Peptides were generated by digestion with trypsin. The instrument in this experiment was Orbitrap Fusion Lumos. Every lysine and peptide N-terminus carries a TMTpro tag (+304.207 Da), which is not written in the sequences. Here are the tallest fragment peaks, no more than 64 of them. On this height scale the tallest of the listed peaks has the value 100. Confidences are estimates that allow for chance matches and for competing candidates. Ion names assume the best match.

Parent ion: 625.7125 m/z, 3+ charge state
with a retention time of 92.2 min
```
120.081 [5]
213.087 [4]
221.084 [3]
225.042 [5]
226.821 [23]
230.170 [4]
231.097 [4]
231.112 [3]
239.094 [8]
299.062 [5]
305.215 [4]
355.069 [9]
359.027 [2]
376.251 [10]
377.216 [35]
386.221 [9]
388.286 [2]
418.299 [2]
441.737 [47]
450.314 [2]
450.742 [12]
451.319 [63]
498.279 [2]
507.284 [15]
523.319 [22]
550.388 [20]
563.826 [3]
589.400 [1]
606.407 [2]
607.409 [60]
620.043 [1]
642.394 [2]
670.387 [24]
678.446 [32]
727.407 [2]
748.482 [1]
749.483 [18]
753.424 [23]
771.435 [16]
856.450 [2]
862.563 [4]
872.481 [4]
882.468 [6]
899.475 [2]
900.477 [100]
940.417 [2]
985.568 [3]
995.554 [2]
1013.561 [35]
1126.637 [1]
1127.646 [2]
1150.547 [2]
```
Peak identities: y1 +K = 451.319; y2 +V = 550.388; y3 +G = 607.409; y4 +A = 678.446; y5 +A = 749.483; y6 +L = 862.563; b1 +A = 376.251; b2 +F = 523.319; b3 +F = 670.387; b4 +T = 771.435; b5 +E = 900.477; b6 +L = 1013.561; b7 +L = 1126.637; y3-18 = 589.400; b4-18 = 753.424; b5-18 = 882.468; b6-18 = 995.554; a3 = 642.394; a5 = 872.481; a6 = 985.568; int TE-18 = 213.087; int TE = 231.097; immonium F = 120.081; tag ion = 305.215; b7 M+1 = 1127.646
Best candidate: AFFTELLAAGVK, probability 0.99
Modifications: only the fixed ones
Elemental formula: C77[13C]14H145N15[15N]4O22
Calculated mass: 1874.1163 Da
Error: -0.3 ppm
Intensity explained: 69%
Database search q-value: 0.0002
Precursor neutral mass: 1874.116 Da
Order not shown by the fragments: none